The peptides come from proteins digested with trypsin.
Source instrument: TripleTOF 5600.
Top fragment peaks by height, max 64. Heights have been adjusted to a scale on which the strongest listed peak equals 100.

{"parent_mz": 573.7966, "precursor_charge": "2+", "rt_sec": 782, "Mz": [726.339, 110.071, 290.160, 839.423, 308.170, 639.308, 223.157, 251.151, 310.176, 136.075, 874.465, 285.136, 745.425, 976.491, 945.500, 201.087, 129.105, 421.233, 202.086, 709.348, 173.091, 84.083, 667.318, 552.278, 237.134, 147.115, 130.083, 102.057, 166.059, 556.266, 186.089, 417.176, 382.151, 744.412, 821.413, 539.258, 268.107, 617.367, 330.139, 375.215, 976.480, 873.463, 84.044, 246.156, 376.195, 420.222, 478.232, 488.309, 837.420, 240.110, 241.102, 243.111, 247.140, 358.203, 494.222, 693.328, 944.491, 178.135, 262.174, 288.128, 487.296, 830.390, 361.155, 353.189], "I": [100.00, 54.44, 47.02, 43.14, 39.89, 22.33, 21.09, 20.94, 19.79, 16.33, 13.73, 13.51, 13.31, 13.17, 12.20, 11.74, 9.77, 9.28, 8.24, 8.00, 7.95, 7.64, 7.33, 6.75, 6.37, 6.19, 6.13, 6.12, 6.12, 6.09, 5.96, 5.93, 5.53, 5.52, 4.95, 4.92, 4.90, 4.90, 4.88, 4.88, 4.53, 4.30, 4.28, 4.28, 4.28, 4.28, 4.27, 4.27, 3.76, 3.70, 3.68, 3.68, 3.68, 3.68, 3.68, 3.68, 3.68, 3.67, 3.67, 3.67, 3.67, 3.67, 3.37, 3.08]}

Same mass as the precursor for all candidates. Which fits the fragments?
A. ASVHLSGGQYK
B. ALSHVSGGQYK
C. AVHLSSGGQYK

AVHLSSGGQYK, candidate C. Matched b and y ions stand at 5 for A, 5 for B and 10 for C.

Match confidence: 0.99
Marked peaks: Q-NH3 immonium 84.04, H immonium 110.07, Y immonium 136.08, y1 147.12, internal HL-CO 223.16, internal VH 237.13, internal GGQ 243.11, internal HL 251.15, b3-H2O 290.16, b3 308.17, y2 310.18, internal SGGQ 330.14, y8(2+) 420.22, y4-NH3 478.23, y5 552.28, y6 639.31, y7 726.34, y8-H2O 821.41, b9 837.42, y8 839.42, y9 976.48